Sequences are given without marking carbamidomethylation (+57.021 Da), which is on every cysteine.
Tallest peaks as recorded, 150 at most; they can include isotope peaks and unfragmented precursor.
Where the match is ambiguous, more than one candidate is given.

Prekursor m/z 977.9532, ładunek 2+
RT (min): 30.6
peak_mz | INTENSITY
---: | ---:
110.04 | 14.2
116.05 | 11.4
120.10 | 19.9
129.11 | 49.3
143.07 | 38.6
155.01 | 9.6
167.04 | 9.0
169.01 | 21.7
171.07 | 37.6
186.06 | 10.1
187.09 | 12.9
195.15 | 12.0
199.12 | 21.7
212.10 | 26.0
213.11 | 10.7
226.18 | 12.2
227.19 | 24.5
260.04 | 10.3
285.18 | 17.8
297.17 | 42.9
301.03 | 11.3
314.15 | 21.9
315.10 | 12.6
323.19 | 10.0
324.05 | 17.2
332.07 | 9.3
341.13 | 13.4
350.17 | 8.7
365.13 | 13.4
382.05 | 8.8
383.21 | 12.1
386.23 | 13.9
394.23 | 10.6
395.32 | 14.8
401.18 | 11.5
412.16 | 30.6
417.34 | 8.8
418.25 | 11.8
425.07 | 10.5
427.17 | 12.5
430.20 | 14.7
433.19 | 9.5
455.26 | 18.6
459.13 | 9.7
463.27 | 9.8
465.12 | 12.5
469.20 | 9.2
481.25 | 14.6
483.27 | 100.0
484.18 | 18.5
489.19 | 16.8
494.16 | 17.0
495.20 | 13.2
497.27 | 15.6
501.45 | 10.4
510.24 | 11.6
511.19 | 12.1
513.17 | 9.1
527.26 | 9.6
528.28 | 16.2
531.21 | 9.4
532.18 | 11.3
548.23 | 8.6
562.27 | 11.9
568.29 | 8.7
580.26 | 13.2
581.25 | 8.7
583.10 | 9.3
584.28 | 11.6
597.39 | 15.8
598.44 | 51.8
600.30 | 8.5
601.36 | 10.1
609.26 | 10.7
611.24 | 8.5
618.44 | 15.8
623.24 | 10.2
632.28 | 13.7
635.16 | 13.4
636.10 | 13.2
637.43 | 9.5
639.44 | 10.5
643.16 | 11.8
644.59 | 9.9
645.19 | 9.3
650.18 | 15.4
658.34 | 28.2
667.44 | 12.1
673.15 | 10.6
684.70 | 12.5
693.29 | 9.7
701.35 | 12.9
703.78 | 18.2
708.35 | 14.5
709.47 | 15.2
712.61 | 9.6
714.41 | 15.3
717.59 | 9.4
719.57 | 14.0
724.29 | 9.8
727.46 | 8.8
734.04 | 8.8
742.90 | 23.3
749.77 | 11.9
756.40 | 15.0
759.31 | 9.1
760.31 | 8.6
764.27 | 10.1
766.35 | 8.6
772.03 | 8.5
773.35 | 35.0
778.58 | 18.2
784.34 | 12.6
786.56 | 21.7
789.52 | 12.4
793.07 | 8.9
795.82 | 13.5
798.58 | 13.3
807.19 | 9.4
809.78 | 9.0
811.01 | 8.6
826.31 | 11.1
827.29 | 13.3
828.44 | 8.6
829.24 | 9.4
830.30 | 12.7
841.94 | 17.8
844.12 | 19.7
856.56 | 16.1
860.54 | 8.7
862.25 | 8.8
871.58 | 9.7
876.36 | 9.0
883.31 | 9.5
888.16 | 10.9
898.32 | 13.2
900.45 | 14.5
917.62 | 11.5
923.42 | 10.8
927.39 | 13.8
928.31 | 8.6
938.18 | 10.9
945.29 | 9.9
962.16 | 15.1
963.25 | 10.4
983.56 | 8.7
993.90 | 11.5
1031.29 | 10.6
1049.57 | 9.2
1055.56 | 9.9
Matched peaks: 116.05 y1; 143.07 a2; 171.07 b2; 187.09 y2; 285.18 b3; 430.20 y4; 483.27 a5 or y5-H2O; 501.45 y5; 511.19 b5; 598.44 y6 or b6; 667.44 b7-H2O
Interpretation: AVNPESSQEDATQPAKDAP, probability 99%
Modifications: none
Chemical formula: C80H127N23O34
Error: +0.1 ppm
Intensity explained: 15%
Backbone bonds with an ion: 7 of 18
From protein: Class E basic helix-loop-helix protein 41 (Bhlhe41, Q99PV5)
Organism: Mus musculus
Residues whose order the peaks leave open: A1-V2, P4-E5, S6-P14, K16-D17

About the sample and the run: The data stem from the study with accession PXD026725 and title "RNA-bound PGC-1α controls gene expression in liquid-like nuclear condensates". This one is from Mus musculus. Enzyme: trypsin. Fragment masses are of low resolution, good to about 0.5 m/z.